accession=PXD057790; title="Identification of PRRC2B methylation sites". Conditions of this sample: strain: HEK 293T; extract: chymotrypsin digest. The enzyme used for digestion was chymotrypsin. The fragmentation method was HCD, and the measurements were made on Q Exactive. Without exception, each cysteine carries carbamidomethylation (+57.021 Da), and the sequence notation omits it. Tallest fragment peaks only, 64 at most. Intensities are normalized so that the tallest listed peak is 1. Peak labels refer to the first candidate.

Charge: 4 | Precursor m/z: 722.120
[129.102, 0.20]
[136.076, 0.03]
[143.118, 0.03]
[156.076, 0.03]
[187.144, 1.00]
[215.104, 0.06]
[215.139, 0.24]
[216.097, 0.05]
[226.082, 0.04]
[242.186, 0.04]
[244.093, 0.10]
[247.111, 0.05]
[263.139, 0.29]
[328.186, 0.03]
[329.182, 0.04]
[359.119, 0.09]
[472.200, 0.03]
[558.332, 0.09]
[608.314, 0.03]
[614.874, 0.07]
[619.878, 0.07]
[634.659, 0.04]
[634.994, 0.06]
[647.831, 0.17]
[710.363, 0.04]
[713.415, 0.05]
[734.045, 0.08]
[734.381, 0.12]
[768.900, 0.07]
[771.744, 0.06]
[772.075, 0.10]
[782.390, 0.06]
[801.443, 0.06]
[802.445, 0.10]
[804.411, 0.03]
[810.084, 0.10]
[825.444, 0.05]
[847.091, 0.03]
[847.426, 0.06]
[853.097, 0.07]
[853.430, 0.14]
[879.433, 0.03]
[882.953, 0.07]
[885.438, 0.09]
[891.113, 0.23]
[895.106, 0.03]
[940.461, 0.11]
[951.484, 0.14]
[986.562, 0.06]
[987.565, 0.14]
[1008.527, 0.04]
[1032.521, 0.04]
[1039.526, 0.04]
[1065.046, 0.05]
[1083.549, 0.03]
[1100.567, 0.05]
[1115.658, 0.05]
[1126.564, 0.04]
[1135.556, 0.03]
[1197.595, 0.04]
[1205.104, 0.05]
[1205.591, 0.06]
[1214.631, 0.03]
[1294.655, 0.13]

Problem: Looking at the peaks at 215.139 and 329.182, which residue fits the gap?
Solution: The spacing comes out at 114.043. That corresponds to asparagine (N), residue mass 114.043.

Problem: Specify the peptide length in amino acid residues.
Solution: The peptide has 27 residues.

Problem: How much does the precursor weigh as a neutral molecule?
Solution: (m/z − 1.00728) × 4 = 2884.451 Da.

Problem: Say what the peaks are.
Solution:
187.144 → a2
215.139 → b2
216.097 → int. NE-CO
226.082 → int. NE-H2O
244.093 → int. NE
263.139 → y2
329.182 → b3
359.119 → int. NED
634.659 → y18+++
634.994 → y18+++ M+1
647.831 → y12++
710.363 → y20+++
734.045 → y21+++
734.381 → b22+++
768.900 → y15++
771.744 → y22+++
772.075 → y22+++ M+1
782.390 → y6
810.084 → y23+++
825.444 → y16++
853.097 → y24+++
853.430 → y7
882.953 → y17++
891.113 → y25+++
940.461 → y8
951.484 → y18++
1039.526 → y9
1065.046 → y20++
1100.567 → y21++
1126.564 → y10
1197.595 → y11
1214.631 → y23++
1294.655 → y12

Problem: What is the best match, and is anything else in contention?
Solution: TLNEDLANIHDIGGKPASVSAPREHPF
Confidence in the match: very strong
Alternative assignments: none